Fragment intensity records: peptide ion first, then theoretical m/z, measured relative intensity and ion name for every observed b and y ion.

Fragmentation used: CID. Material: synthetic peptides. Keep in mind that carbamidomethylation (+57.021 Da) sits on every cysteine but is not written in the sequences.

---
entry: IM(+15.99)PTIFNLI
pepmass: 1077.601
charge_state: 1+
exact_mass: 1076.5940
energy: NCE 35
Mz: [358.180, 359.229, 459.227, 506.297, 572.311, 619.381, 719.380, 720.429, 817.482, 833.423, 946.507, 964.517]
abundance: [1, 1, 4, 1, 7, 2, 11, 10, 59, 55, 100, 3]
ann: ["b3", "y3", "b4", "y4", "b5", "y5", "b6", "y6", "y7", "b7", "b8", "y8"]

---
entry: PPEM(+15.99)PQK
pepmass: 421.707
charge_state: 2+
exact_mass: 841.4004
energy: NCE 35
Mz: [147.113, 195.113, 260.133, 275.171, 324.155, 372.224, 373.181, 471.191, 519.260, 568.244, 648.302, 696.302, 745.355]
abundance: [17, 3, 2, 3, 7, 19, 100, 24, 14, 3, 12, 36, 66]
ann: ["y1", "b2", "y4++", "y2", "b3", "y3", "y6++", "b4", "y4", "b5", "y5", "b6", "y6"]

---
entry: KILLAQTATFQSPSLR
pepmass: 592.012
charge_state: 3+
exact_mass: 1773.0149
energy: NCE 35
Mz: [175.119, 178.139, 188.121, 234.681, 236.648, 242.186, 270.199, 280.164, 288.203, 334.229, 344.193, 355.270, 375.235, 384.753, 417.727, 420.271, 468.251, 468.354, 470.795, 472.288, 503.769, 539.392, 544.329, 554.293, 559.320, 608.358, 618.323, 651.874, 653.841, 667.450, 687.378, 700.401, 710.383, 743.917, 766.925, 768.498, 800.459, 823.467, 834.447, 839.535, 935.495, 940.583, 1006.532, 1087.651, 1107.579, 1215.710, 1302.742, 1306.675, 1399.794]
abundance: [2, 1, 1, 1, 8, 3, 1, 4, 2, 1, 6, 5, 5, 5, 16, 7, 34, 34, 20, 73, 3, 27, 27, 10, 100, 52, 9, 61, 10, 12, 69, 4, 6, 3, 8, 9, 7, 5, 21, 19, 21, 18, 1, 8, 1, 3, 2, 1, 1]
ann: ["y1", "b3++", "y3++", "b4++", "y4++", "b2", "b5++", "y5++", "y2", "b6++", "y6++", "b3", "y3", "b7++", "y7++", "b8++", "y8++", "b4", "b9++", "y4", "y9++", "b5", "b10++", "y10++", "y5", "b11++", "y11++", "b12++", "y12++", "b6", "y6", "b13++", "y13++", "b14++", "y14++", "b7", "b15++", "y15++", "y7", "b8", "y8", "b9", "y9", "b10", "y10", "b11", "b12", "y12", "b13"]

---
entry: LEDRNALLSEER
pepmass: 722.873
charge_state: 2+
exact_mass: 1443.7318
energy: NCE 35
Mz: [243.134, 304.162, 350.175, 358.161, 373.706, 409.224, 433.204, 463.259, 466.246, 514.262, 520.236, 544.296, 601.810, 628.305, 633.320, 635.817, 666.331, 699.342, 746.404, 812.426, 817.441, 925.510, 931.484, 1012.542, 1087.585, 1141.585, 1270.627, 1331.655]
abundance: [1, 22, 1, 1, 1, 1, 2, 1, 1, 3, 11, 44, 100, 3, 8, 1, 17, 3, 4, 5, 5, 13, 8, 4, 1, 33, 19, 1]
ann: ["b2", "y2", "b6++", "b3", "y6++", "y7++", "y3", "b8++", "y8++", "b4", "y4", "y9++", "y10++", "b5", "y5", "b11++", "y11++", "b6", "y6", "b7", "y7", "b8", "y8", "b9", "y9", "b10", "b11", "y11"]

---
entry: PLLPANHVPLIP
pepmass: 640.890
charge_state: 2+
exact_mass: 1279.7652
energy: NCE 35
Mz: [211.144, 229.155, 324.228, 338.213, 342.239, 395.235, 421.748, 439.292, 470.274, 479.279, 492.318, 526.816, 535.821, 538.360, 583.358, 606.361, 675.419, 743.420, 789.462, 842.488, 860.499, 939.541, 957.552, 1052.625, 1070.636, 1165.709, 1183.720]
abundance: [3, 1, 7, 1, 1, 1, 1, 2, 2, 1, 1, 27, 1, 1, 100, 1, 1, 1, 1, 9, 1, 3, 4, 4, 1, 8, 1]
ann: ["b2", "y2", "b3", "y6++", "y3", "y7++", "b8++", "y4", "b9++", "y9++", "b5", "b10++", "y10++", "y5", "b11++", "b6", "y6", "b7", "y7", "b8", "y8", "b9", "y9", "b10", "y10", "b11", "y11"]

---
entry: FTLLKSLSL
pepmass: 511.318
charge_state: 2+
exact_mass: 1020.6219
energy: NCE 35
Mz: [219.134, 249.123, 332.218, 362.207, 387.260, 402.255, 419.250, 437.784, 445.771, 475.292, 547.345, 603.386, 660.429, 690.419, 773.513, 803.503, 874.561, 890.535]
abundance: [14, 33, 1, 6, 9, 1, 4, 2, 7, 14, 35, 4, 44, 2, 100, 18, 6, 19]
ann: ["y2", "b2", "y3", "b3", "y7++", "b7++", "y4", "y8++", "b8++", "b4", "y5", "b5", "y6", "b6", "y7", "b7", "y8", "b8"]

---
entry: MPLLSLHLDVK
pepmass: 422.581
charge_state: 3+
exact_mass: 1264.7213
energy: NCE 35
Mz: [147.113, 181.108, 229.101, 246.181, 306.179, 342.185, 361.208, 396.725, 406.237, 453.267, 455.269, 462.779, 474.292, 510.781, 519.321, 542.301, 560.315, 567.848, 611.351, 655.385, 724.435, 792.444, 811.467, 924.551, 1020.555, 1037.635]
abundance: [2, 1, 4, 41, 1, 3, 1, 4, 6, 1, 1, 4, 2, 73, 20, 1, 2, 100, 1, 1, 1, 3, 2, 2, 1, 1]
ann: ["y1", "y3++", "b2", "y2", "y5++", "b3", "y3", "b7++", "y7++", "b8++", "b4", "y8++", "y4", "b9++", "y9++", "b5", "b10++", "y10++", "y5", "b6", "y6", "b7", "y7", "y8", "b9", "y9"]

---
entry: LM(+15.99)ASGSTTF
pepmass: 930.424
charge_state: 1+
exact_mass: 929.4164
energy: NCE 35
Mz: [261.127, 267.134, 332.164, 368.182, 419.196, 455.214, 476.217, 512.235, 563.249, 599.267, 664.297, 670.304, 765.345, 817.340]
abundance: [1, 2, 6, 7, 16, 1, 20, 4, 37, 42, 38, 100, 49, 7]
ann: ["b2", "y2", "b3", "y3", "b4", "y4", "b5", "y5", "b6", "y6", "b7", "y7", "b8", "y8"]

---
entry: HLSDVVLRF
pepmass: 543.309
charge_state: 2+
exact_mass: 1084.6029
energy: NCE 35
Mz: [166.086, 227.108, 251.150, 317.208, 322.187, 338.182, 418.237, 435.271, 453.209, 460.769, 474.779, 534.340, 552.278, 633.408, 651.346, 748.435, 764.430, 835.467, 920.531, 948.551]
abundance: [1, 1, 48, 1, 3, 2, 1, 4, 10, 25, 1, 50, 2, 17, 4, 10, 3, 100, 1, 18]
ann: ["y1", "b4++", "b2", "y5++", "y2", "b3", "y7++", "y3", "b4", "b8++", "y8++", "y4", "b5", "y5", "b6", "y6", "b7", "y7", "b8", "y8"]

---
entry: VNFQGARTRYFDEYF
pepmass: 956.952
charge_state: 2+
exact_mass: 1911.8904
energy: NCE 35
Mz: [329.150, 361.187, 387.206, 458.192, 489.246, 515.781, 520.230, 546.267, 573.219, 597.312, 617.304, 648.804, 670.847, 684.323, 712.833, 720.288, 728.360, 773.405, 776.863, 792.881, 850.397, 874.413, 874.453, 883.351, 907.418, 1030.554, 1039.452, 1140.500, 1193.617, 1296.601, 1340.686, 1367.638, 1424.659, 1455.713, 1552.718, 1699.786]
abundance: [1, 1, 1, 1, 1, 6, 1, 1, 1, 2, 1, 1, 4, 2, 1, 6, 100, 3, 1, 31, 4, 13, 13, 33, 2, 2, 2, 4, 1, 1, 1, 1, 1, 1, 1, 1]
ann: ["y2", "b3", "b7++", "y3", "b4", "b9++", "y7++", "b5", "y4", "b10++", "b6", "y9++", "b11++", "y10++", "y11++", "y5", "b12++", "b7", "y12++", "b13++", "y13++", "b14++", "b8", "y6", "y14++", "b9", "y7", "y8", "b10", "y9", "b11", "y10", "y11", "b12", "y12", "y13"]

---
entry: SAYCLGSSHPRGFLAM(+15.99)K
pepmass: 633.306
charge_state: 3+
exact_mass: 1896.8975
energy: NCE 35
Mz: [183.096, 294.148, 322.140, 365.185, 468.260, 478.269, 482.170, 482.203, 536.790, 595.254, 608.780, 623.822, 625.338, 637.291, 652.276, 652.332, 682.359, 708.874, 710.825, 739.308, 767.367, 788.890, 802.886, 826.340, 838.460, 870.421, 876.403, 905.940, 935.513, 963.399, 1072.572, 1416.742]
abundance: [1, 1, 7, 1, 24, 2, 7, 7, 8, 11, 4, 56, 20, 1, 100, 100, 2, 78, 1, 2, 1, 83, 3, 5, 4, 59, 7, 1, 3, 5, 1, 1]
ann: ["y3++", "y2", "b3", "y3", "y8++", "y4", "b4", "b9++", "y9++", "b5", "b11++", "y11++", "y5", "b12++", "b6", "y12++", "y6", "y13++", "b13++", "b7", "b14++", "y14++", "b15++", "b8", "y7", "y15++", "b16++", "y16++", "y8", "b9", "y9", "y13"]

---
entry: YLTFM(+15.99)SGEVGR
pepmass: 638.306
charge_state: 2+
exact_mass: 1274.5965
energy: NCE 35
Mz: [232.140, 259.140, 277.155, 331.209, 376.174, 378.202, 449.708, 460.251, 500.232, 517.273, 525.271, 556.774, 604.305, 672.306, 751.340, 759.338, 816.360, 898.409, 945.402, 999.456, 1044.471, 1101.492, 1112.541]
abundance: [10, 1, 19, 11, 4, 14, 5, 6, 50, 19, 4, 10, 51, 7, 50, 4, 2, 42, 7, 100, 13, 3, 2]
ann: ["y2", "y5++", "b2", "y3", "y7++", "b3", "y8++", "y4", "y9++", "y5", "b4", "y10++", "y6", "b5", "y7", "b6", "b7", "y8", "b8", "y9", "b9", "b10", "y10"]

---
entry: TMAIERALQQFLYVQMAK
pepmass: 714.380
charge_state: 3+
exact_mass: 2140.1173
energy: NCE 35
Mz: [218.150, 233.095, 239.128, 304.133, 349.190, 351.684, 370.194, 387.202, 417.217, 426.736, 443.744, 477.249, 500.270, 507.774, 546.259, 564.299, 571.803, 576.317, 628.329, 645.337, 684.871, 701.879, 702.360, 720.389, 739.381, 773.397, 783.411, 798.440, 832.945, 852.465, 862.961, 886.482, 896.974, 919.503, 955.022, 962.495, 999.533, 1014.540, 1020.542, 1127.592, 1142.599, 1255.650, 1289.667, 1368.734, 1402.751, 1565.814, 1664.883]
abundance: [1, 5, 1, 5, 7, 1, 1, 1, 3, 1, 3, 13, 3, 7, 2, 8, 34, 27, 13, 56, 4, 42, 61, 1, 100, 4, 45, 6, 22, 48, 24, 10, 11, 21, 92, 22, 26, 8, 1, 10, 5, 2, 2, 1, 1, 1, 1]
ann: ["y2", "b2", "y4++", "b3", "y3", "b6++", "y6++", "b7++", "b4", "y7++", "b8++", "y4", "y8++", "b9++", "b5", "y9++", "b10++", "y5", "y10++", "b11++", "y11++", "b12++", "b6", "y12++", "y6", "b7", "b13++", "y13++", "b14++", "y7", "y14++", "b8", "b15++", "y15++", "y16++", "b16++", "y8", "b9", "y17++", "y9", "b10", "y10", "b11", "y11", "b12", "b13", "b14"]